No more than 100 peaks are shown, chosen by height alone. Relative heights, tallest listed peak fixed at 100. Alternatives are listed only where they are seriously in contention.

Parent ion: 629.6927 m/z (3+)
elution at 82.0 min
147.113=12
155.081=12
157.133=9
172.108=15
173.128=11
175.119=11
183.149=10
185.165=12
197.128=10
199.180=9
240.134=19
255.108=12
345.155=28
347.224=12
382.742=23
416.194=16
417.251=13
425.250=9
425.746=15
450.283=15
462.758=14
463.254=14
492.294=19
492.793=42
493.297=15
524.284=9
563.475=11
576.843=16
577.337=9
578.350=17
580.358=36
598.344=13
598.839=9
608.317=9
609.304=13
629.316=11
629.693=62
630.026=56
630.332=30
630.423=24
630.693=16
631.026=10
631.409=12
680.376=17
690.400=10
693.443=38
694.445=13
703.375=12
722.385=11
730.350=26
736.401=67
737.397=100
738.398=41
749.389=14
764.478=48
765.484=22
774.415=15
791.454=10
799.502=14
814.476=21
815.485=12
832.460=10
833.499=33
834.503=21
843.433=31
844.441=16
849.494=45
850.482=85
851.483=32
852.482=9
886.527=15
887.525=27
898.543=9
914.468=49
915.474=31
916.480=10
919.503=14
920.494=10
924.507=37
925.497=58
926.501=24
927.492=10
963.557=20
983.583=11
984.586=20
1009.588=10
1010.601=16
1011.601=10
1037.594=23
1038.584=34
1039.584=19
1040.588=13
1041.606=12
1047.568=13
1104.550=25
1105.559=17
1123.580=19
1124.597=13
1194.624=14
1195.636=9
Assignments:
ion	m/z
y1	147.11
y3	450.28
y5	680.38
y6	737.40
y7	850.48
y7++	425.75
y8	963.56
y10	1194.62
b6	580.36
b7	693.44
b7++	347.22
b8	764.48
b8++	382.74
b9	924.51
b9++	462.76
b10	1037.59
y7-H2O	832.46
precursor+++	629.69
precursor+++ isotope	630.03
b7 isotope	694.45
y6 isotope	738.40
b8 isotope	765.48
y7 isotope	851.48
y7 2nd isotope	852.48
y10 isotope	1195.64
Suggested sequence: GRVGPLLAC[Carbamidomethyl]IIGTQ[Deamidated]FRK
Probability correct: 0.99
Not ruled out: none
Chemical formula: C84H143N25O22S | Monoisotopic mass: 1886.0560 Da | Explained intensity: 36% | Bond coverage: 9 of 16 | Protein match: Myeloperoxidase (MPO, P05164) | Residues: 655-671 | Order taken from the database: G1-L6, T13-Q14, F15-R16

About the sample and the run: Biological source: Homo sapiens. Sample conditions: strain: NB4; material: cells; medium: RPMI-1640; method: label-free nanoLC-MS/MS, Q Exactive, Top10 HCD. Cleavage enzyme: trypsin. The experiment used HCD for fragmentation.